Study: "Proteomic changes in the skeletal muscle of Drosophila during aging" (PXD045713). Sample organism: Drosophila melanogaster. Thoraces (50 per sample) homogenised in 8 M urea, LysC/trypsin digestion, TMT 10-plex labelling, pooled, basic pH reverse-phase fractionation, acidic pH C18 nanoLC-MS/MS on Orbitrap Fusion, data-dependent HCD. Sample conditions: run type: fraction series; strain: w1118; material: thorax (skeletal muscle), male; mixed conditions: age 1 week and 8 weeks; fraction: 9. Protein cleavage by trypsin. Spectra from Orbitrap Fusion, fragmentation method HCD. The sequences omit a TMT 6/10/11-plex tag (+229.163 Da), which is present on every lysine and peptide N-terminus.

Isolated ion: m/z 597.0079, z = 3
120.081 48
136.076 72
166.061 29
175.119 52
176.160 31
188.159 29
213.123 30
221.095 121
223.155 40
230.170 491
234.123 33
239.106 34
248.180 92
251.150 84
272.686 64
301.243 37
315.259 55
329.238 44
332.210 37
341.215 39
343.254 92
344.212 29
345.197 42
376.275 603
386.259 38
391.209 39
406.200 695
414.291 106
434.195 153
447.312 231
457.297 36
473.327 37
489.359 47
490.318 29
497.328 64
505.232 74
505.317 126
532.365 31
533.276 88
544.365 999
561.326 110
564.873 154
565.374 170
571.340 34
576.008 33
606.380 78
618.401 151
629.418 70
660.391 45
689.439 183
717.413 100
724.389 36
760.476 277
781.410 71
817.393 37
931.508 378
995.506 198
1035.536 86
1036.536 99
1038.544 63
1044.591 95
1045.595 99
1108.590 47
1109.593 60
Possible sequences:
* LAM[+15.9949]YGVDLHPAK | 0.99
Modified residues: oxidation on M3
Precursor mass error: +0.5 ppm
Explained intensity: 53%
Cleavages seen: 10 of 11
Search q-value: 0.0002
Residues the ladder does not order: V6-D7
Fragment ions:
| m/z | ion |
|---|---|
| 136.08 | immonium Y |
| 230.17 | tag ion |
| 272.69 | y3++ |
| 315.26 | a1 |
| 341.22 | y4++ |
| 343.25 | b1 |
| 376.28 | y1 |
| 414.29 | b2 |
| 447.31 | y2 |
| 497.33 | b3-CH4SO |
| 544.37 | y3 |
| 561.33 | b3 |
| 660.39 | b4-CH4SO |
| 717.41 | b5-CH4SO |
| 724.39 | b4 |
| 781.41 | b5 |
| 931.51 | b7-CH4SO |
| 995.51 | b7 |
| 1044.59 | b8-CH4SO |
| 1045.60 | b8-CH4SO iso1 |
| 1108.59 | b8 |
| 1109.59 | b8 iso1 |